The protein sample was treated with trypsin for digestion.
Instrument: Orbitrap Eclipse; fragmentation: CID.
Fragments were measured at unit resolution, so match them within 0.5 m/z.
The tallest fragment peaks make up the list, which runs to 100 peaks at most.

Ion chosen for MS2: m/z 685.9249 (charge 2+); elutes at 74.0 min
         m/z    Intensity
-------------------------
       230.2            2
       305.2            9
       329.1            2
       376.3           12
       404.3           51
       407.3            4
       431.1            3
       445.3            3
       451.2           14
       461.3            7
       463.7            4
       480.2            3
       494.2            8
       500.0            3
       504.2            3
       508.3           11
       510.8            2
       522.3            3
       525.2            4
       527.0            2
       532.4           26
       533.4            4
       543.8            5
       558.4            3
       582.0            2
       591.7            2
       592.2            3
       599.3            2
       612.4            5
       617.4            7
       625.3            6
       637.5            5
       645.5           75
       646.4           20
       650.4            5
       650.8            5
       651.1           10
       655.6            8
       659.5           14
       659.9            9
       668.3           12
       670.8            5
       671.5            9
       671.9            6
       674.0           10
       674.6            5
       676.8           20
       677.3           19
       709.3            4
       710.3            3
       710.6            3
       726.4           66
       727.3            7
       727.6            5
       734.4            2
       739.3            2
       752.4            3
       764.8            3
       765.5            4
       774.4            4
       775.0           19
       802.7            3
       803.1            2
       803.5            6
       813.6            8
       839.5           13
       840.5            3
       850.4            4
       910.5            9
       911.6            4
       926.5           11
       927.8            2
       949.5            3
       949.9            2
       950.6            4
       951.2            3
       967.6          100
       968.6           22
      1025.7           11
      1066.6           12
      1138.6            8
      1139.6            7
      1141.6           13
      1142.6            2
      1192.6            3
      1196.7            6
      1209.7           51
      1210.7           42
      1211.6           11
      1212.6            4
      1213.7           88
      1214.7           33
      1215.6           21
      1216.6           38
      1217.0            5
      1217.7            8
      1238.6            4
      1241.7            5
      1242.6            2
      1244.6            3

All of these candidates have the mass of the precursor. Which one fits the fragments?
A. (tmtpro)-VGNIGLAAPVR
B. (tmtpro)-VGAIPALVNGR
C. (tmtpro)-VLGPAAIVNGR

The peptide is (tmtpro)-VGAIPALVNGR (B).

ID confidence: high
Ions assigned:
ion	m/z
y4	445.3
y5	558.4
y7	726.4
y8	839.5
y9	910.5
y10	967.6
b1	404.3
b2	461.3
b3	532.4
b4	645.5
b6	813.6
b7	926.5
b8	1025.7
b10	1196.7
y3-NH3	329.1
y6-NH3	612.4
y10-NH3	950.6
a1	376.3
a4	617.4
prec-H2O++	676.8
b3 isotope	533.4
b4 isotope	646.4
y7 isotope	727.3
y8 isotope	840.5
y9 isotope	911.6
y10 isotope	968.6